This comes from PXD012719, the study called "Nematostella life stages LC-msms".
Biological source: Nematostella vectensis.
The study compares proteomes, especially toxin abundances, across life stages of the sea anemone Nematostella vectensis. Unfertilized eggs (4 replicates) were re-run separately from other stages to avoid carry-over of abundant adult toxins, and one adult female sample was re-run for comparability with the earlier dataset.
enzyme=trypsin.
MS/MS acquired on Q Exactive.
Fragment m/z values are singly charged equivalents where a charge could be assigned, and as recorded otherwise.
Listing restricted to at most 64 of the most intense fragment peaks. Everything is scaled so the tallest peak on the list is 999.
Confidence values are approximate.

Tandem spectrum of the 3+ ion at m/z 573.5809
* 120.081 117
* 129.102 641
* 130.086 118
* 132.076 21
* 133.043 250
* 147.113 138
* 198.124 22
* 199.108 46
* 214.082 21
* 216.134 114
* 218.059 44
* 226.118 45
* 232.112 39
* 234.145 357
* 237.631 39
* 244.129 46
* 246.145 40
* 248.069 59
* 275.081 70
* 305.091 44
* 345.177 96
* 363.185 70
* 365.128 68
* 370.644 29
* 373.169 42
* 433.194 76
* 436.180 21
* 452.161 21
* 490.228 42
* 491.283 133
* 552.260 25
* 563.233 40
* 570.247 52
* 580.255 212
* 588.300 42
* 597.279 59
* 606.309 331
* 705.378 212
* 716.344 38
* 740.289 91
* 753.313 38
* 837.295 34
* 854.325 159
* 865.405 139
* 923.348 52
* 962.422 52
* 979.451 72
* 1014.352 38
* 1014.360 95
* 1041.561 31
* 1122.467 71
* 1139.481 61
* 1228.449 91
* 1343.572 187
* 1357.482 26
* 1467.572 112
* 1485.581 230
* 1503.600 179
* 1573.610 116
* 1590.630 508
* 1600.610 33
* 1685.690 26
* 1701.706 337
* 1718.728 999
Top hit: KSC[+57.0215]GFC[+57.0215]NC[+57.0215]VDKESK (0.99)
PTMs: carbamidomethylation on C3, carbamidomethylation on C6 and carbamidomethylation on C8
Theoretical neutral mass: 1717.7222 Da
Share of listed intensity explained: 87%
Taxon: Nematostella vectensis
Fragment annotation:
ion	m/z
imm(F)	120.08
y1-H2O	129.10
y1-NH3	130.09
imm(C(cam))	133.04
y1	147.11
b2-H2O	198.12
b2-NH3	199.11
b2	216.13
int. C[+57.0215]G	218.06
y2	234.15
y4-NH3^2	237.63
int. DK	244.13
y4^2	246.15
int. SC[+57.0215]	248.07
int. C[+57.0215]N	275.08
int. SC[+57.0215]G	305.09
y3-H2O	345.18
y3	363.19
int. C[+57.0215]GF	365.13
b6^2	370.64
int. DKE	373.17
int. SC[+57.0215]GF	452.16
y8^2	490.23
y4	491.28
a5	552.26
b5-NH3	563.23
y9^2	570.25
b5	580.26
y5-H2O	588.30
y5	606.31
y6	705.38
b6	740.29
b7-NH3	837.30
b7	854.33
y7	865.41
y8-NH3	962.42
y8	979.45
b8	1014.36
y9	1139.48
b10	1228.45
y11	1343.57
b12-H2O	1467.57
b12	1485.58
y12	1503.60
y13-NH3	1573.61
y13	1590.63
prec	1718.73